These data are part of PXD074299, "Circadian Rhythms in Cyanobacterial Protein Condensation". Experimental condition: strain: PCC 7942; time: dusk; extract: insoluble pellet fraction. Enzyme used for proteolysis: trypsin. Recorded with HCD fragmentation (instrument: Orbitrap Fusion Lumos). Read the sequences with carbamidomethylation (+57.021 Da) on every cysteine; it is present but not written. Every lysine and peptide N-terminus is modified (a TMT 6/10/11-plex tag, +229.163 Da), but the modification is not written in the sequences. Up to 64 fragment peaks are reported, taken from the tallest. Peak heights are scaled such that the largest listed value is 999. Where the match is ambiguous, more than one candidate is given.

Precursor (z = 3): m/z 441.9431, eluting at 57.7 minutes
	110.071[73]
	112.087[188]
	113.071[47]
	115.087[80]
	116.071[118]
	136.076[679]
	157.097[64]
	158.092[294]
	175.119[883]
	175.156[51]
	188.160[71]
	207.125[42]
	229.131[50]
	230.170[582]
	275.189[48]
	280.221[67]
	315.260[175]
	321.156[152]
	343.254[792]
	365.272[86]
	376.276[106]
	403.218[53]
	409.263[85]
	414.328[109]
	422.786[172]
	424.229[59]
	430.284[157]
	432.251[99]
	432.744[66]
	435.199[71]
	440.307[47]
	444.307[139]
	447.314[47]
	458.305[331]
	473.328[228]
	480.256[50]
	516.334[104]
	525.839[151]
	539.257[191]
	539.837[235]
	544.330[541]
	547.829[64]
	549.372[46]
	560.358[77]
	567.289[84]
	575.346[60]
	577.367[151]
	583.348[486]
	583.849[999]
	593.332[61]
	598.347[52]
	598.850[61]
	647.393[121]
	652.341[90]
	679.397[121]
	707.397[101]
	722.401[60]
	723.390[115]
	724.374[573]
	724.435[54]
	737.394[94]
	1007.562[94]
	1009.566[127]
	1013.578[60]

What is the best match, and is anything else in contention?
KGLSAYAR
Conf.: almost certain, 99%

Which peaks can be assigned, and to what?
- immonium R-NH3, 112.09
- immonium Y, 136.08
- y(1)-NH3+, 158.09
- y(1)+, 175.12
- y(2)-NH3+, 229.13
- cleaved tag, 230.17
- b(4)++, 422.79
- b(5)++, 458.31
- y(4)+, 480.26
- b(6)++, 539.84
- y(5)+, 567.29
- y(7)+, 737.39

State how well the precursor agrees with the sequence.
The error is -0.1 ppm relative to the theoretical m/z of 441.9431.

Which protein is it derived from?
Large ribosomal subunit protein bL28 (rpmB, Q31S95), residues 62 to 69.

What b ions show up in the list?
b4, b5 and b6.